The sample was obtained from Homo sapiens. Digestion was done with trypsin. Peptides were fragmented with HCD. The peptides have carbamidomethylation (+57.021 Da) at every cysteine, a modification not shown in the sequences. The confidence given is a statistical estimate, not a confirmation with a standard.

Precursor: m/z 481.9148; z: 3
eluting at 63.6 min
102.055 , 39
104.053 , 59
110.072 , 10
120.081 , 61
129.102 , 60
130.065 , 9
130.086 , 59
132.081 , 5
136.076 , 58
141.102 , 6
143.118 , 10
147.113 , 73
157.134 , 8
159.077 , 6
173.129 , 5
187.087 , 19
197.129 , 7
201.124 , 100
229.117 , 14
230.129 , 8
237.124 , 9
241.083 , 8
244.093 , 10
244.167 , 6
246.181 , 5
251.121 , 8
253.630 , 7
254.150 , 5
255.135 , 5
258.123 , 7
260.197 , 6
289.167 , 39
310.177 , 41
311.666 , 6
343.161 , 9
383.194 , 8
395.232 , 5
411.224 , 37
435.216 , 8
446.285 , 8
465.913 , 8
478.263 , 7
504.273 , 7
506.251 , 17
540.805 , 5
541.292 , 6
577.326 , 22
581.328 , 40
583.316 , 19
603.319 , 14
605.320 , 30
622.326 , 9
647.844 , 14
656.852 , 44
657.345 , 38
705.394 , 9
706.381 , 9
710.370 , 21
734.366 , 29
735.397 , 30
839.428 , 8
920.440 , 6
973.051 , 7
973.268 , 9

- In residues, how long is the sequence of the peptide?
  The peptide is 12 residues long.

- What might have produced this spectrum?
  MFRAVEEGLTYK [99%]

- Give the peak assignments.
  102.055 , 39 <imm. E>
104.053 , 59 <imm. M>
110.072 , 10 <none>
120.081 , 61 <imm. F>
129.102 , 60 <y(1)-H2O>
130.065 , 9 <none>
130.086 , 59 <y(1)-NH3>
132.081 , 5 <none>
136.076 , 58 <imm. Y>
141.102 , 6 <none>
143.118 , 10 <none>
147.113 , 73 <y(1)>
157.134 , 8 <none>
159.077 , 6 <none>
173.129 , 5 <none>
187.087 , 19 <none>
197.129 , 7 <none>
201.124 , 100 <internal-VE-CO>
229.117 , 14 <internal-VE>
230.129 , 8 <none>
237.124 , 9 <none>
241.083 , 8 <none>
244.093 , 10 <none>
244.167 , 6 <none>
246.181 , 5 <none>
251.121 , 8 <a(2)>
253.630 , 7 <b(4) 2+>
254.150 , 5 <none>
255.135 , 5 <none>
258.123 , 7 <none>
260.197 , 6 <none>
289.167 , 39 <none>
310.177 , 41 <y(2)>
311.666 , 6 <none>
343.161 , 9 <none>
383.194 , 8 <none>
395.232 , 5 <none>
411.224 , 37 <y(3)>
435.216 , 8 <b(3)>
446.285 , 8 <none>
465.913 , 8 <none>
478.263 , 7 <a(4)>
504.273 , 7 <none>
506.251 , 17 <b(4)>
540.805 , 5 <none>
541.292 , 6 <none>
577.326 , 22 <a(5)>
581.328 , 40 <y(5)>
583.316 , 19 <y(10) 2+>
603.319 , 14 <none>
605.320 , 30 <b(5)>
622.326 , 9 <none>
647.844 , 14 <y(11)-H2O 2+>
656.852 , 44 <y(11) 2+>
657.345 , 38 <none>
705.394 , 9 <none>
706.381 , 9 <none>
710.370 , 21 <y(6)>
734.366 , 29 <b(6)>
735.397 , 30 <none>
839.428 , 8 <y(7)>
920.440 , 6 <b(8)>
973.051 , 7 <none>
973.268 , 9 <none>

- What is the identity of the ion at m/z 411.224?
  m/z 411.224 is labelled y(3), which refers to the last 3 residues (TYK), charge 1+.

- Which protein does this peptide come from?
  RRP12-like protein (RRP12, Q5JTH9), residues 471 to 482.

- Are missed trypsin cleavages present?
  Missed cleavage count: 1; located after R3.